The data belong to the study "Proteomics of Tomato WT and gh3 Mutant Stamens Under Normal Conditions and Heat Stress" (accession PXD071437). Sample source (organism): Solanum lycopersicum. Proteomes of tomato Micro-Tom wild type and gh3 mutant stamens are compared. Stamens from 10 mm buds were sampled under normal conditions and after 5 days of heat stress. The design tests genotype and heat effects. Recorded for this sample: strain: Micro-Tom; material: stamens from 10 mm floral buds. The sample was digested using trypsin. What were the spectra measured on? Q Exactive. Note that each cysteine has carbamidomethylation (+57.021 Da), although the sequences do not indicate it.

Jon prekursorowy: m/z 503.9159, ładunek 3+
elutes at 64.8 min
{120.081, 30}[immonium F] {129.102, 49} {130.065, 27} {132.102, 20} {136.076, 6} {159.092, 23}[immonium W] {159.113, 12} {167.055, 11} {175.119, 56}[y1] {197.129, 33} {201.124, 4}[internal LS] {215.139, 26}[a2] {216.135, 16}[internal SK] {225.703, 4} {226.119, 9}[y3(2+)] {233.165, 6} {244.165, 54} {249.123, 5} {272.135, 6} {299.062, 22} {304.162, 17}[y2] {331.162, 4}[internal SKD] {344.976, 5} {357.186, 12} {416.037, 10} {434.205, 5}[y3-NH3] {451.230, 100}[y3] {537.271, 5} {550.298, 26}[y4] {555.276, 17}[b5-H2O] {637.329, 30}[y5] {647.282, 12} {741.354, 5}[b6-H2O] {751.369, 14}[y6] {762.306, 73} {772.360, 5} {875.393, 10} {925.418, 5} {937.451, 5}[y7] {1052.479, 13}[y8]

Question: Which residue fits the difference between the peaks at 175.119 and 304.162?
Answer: The gap amounts to 129.043; the matching residue is glutamate (E) at residue mass 129.043.

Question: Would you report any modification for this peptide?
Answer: Negative.

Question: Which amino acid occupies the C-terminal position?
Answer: R, arginine.

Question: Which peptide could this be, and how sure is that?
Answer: {"ELSKDWNSVFER": "99%"}

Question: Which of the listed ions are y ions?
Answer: y1, y2, y3, y4, y5, y6, y7 and y8.

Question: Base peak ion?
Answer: What appears at m/z 451.230 is y3, namely the last 3 residues (FER), charge 1+.